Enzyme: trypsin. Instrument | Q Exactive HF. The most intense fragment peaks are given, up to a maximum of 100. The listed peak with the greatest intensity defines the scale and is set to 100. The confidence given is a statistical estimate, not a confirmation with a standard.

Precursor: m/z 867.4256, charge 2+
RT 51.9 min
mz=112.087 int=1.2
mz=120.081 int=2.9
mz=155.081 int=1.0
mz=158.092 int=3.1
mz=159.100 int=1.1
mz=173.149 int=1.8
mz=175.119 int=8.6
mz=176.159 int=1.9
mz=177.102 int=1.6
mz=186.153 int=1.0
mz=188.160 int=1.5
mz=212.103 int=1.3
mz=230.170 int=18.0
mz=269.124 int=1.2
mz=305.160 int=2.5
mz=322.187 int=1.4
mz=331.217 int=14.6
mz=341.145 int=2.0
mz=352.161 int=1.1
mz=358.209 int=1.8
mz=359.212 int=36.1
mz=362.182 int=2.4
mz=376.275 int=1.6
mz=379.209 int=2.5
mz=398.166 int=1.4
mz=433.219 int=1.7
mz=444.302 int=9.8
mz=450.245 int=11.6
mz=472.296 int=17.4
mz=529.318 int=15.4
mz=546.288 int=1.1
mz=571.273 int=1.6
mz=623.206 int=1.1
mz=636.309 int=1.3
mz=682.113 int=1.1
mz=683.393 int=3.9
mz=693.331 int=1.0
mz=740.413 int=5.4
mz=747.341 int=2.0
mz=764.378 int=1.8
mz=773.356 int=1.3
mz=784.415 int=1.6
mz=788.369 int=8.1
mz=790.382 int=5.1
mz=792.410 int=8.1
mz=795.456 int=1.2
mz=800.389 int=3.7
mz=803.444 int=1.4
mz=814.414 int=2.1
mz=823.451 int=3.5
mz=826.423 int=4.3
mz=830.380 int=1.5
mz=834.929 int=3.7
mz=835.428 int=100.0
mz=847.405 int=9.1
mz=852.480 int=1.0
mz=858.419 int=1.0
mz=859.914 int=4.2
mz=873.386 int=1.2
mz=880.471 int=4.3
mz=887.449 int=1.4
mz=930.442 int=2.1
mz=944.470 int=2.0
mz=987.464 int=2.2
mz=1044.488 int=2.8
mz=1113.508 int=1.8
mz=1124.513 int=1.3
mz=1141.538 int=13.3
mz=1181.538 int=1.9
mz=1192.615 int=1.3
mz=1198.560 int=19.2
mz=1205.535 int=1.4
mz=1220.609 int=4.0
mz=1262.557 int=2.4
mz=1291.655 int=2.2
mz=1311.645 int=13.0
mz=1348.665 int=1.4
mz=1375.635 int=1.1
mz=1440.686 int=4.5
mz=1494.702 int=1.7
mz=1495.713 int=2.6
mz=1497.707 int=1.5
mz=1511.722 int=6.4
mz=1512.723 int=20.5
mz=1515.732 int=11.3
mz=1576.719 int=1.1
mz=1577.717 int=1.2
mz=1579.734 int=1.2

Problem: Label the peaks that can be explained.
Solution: 835.43: precursor-CH4SO^2+ | 359.21: b1 | 1198.56: y14-CH4SO | 230.17: intact tag | 472.30: b2 | 529.32: b3 | 331.22: a1 | 1141.54: y13-CH4SO | 1311.65: y15-CH4SO | 450.25: y4 | 444.30: a2 | 847.41: y9 | 175.12: y1 | 740.41: b6 | 790.38: y8 | 880.47: b8-CH4SO | 1220.61: b12-CH4SO | 683.39: b5 | 823.45: b7-CH4SO | 158.09: y1-NH3 | 120.08: immonium F | 1044.49: y12-CH4SO | 305.16: y2-NH3 | 379.21: y3 | 362.18: y3-NH3 | 1262.56: y14 | 987.46: y11-CH4SO | 1291.66: b13-CH4SO | 930.44: y10-CH4SO | 341.15: internal PGGE | 944.47: b8 | 433.22: y4-NH3 | 830.38: y9-NH3 | 1348.67: b14-CH4SO | 887.45: b7 | 322.19: y2 | 1205.54: y13 | 773.36: y8-NH3 | 636.31: y6 | 212.10: internal GPG | 112.09: immonium R-NH3 | 269.12: internal GPGG | 1375.64: y15 | 693.33: y7 | 858.42: precursor-H2O^2+

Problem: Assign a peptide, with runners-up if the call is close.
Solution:
1. [+229.1629]-ELGPGGM[+15.9949]GPGGEAGFR [99%]

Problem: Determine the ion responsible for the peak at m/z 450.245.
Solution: m/z: 450.245 | Ion: y4 | Description: the last 4 residues (AGFR), charge 1+

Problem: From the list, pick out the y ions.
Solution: y1, y2, y3, y4, y6, y7, y8, y9, y13, y14 and y15.

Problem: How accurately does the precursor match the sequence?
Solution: The error is -2.3 ppm, given a calculated m/z of 867.4276.

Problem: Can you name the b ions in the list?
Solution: b1, b2, b3, b5, b6, b7 and b8.